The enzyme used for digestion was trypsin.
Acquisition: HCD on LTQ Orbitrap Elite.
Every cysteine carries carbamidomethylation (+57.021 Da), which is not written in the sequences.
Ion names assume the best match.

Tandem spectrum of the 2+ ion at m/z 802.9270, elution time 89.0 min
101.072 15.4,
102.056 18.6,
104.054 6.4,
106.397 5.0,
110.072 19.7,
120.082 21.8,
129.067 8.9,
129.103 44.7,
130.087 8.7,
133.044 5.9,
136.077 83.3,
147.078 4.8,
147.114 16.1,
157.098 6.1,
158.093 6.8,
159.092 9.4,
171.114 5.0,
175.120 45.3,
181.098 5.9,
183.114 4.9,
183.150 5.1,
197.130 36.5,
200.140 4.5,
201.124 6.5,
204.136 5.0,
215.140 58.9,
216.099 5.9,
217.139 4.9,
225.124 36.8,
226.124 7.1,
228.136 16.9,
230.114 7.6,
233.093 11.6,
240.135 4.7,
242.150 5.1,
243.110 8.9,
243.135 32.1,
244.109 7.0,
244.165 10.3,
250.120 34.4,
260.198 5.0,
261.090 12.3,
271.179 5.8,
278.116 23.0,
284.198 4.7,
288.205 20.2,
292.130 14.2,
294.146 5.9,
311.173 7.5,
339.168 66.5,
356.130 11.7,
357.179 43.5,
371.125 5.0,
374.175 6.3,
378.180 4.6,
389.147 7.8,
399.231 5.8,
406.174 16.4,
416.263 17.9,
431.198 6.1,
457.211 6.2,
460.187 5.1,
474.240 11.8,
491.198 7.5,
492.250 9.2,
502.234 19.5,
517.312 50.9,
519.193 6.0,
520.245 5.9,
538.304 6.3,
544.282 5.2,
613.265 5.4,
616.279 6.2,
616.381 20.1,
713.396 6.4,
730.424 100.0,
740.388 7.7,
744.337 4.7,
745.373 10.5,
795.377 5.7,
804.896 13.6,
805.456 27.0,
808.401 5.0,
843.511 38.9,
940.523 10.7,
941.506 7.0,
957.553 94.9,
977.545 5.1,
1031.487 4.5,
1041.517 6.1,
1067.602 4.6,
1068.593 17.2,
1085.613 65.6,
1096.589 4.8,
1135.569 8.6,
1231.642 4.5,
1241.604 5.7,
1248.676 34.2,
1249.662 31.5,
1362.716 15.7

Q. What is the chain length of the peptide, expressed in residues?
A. Residues: 13.

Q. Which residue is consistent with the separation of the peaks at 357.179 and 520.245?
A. gap=163.066; residue=tyrosine (Y); residue mass=163.063

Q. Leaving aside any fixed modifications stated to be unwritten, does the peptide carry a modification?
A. No.

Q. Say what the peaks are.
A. immonium Q at 101.072, a1 at 102.056, immonium Y at 136.077, y1-NH3 at 158.093, y1 at 175.120, int(VT-H2O) at 183.114, int(LN-CO) at 200.140, int(VT) at 201.124, a2 at 215.140, b2-H2O at 225.124, int(LN) at 228.136, int(TQ) at 230.114, int(QI) at 242.150, int(QN) at 243.110, b2 at 243.135, int(NY-CO) at 250.120, y2-NH3 at 271.179, int(NY) at 278.116, y2 at 288.205, int(YQ) at 292.130, b3-H2O at 339.168, b3 at 357.179, int(NYQ) at 406.174, y3 at 416.263, a4 at 492.250, b4-H2O at 502.234, y4 at 517.312, b4 at 520.245, y5 at 616.381, y6-NH3 at 713.396, y6 at 730.424, b6-H2O at 744.337, y7 at 843.511, y8-NH3 at 940.523, y8 at 957.553, y9-H2O at 1067.602, y9-NH3 at 1068.593, y9 at 1085.613, y10-NH3 at 1231.642, y10 at 1248.676, y11 at 1362.716

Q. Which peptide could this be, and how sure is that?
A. ELNYQNINVTQIR, 0.99